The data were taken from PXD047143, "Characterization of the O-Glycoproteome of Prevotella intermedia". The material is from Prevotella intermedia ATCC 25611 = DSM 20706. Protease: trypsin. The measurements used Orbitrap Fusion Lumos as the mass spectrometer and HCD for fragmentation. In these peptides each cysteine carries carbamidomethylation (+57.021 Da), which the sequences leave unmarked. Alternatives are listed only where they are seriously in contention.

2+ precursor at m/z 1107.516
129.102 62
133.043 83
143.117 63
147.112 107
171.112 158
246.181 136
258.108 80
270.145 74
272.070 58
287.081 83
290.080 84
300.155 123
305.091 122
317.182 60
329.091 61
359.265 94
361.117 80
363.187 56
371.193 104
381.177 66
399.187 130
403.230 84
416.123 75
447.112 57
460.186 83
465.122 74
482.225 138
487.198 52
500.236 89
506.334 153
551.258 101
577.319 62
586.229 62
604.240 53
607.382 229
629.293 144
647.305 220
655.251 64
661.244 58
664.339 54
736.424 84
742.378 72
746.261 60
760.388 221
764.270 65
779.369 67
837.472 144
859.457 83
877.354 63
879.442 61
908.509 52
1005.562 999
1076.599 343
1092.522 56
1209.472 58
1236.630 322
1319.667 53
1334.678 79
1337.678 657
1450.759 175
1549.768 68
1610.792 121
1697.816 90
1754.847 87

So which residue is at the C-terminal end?
K (lysine).

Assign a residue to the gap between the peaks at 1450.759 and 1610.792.
Observed 160.033, residue mass 160.031, matched to cysteine (C) with carbamidomethylation.

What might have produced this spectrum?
{"VAECGSCITCAPATETFIVK": "99%"}

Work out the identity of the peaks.
y(1)-H2O 129.10; imm C(cam) 133.04; a(2) 143.12; y(1) 147.11; b(2) 171.11; y(2) 246.18; int. PAT 270.15; int. EC-H2O 272.07; int. CGS-H2O 287.08; int. EC 290.08; b(3) 300.16; int. CGS 305.09; y(3) 359.27; int. AEC 361.12; int. PATE 399.19; b(4) 460.19; int. CGSC 465.12; int. PATET 500.24; y(4) 506.33; b(6)-H2O 586.23; b(6) 604.24; y(5) 607.38; int. PATETF 647.31; y(6) 736.42; b(7)-H2O 746.26; b(7) 764.27; y(7) 837.47; b(8) 877.35; y(8) 908.51; y(9) 1005.56; y(10) 1076.60; b(11) 1209.47; y(11) 1236.63; y(12)-H2O 1319.67; y(12) 1337.68; y(13) 1450.76; y(14) 1610.79; y(15) 1697.82; y(16) 1754.85
Likely also present: LGEHNIDVLEGNEQFINAAK [z=2] - y(4) 403.23; b(5) 551.26; b(6) 664.34; b(7) 779.37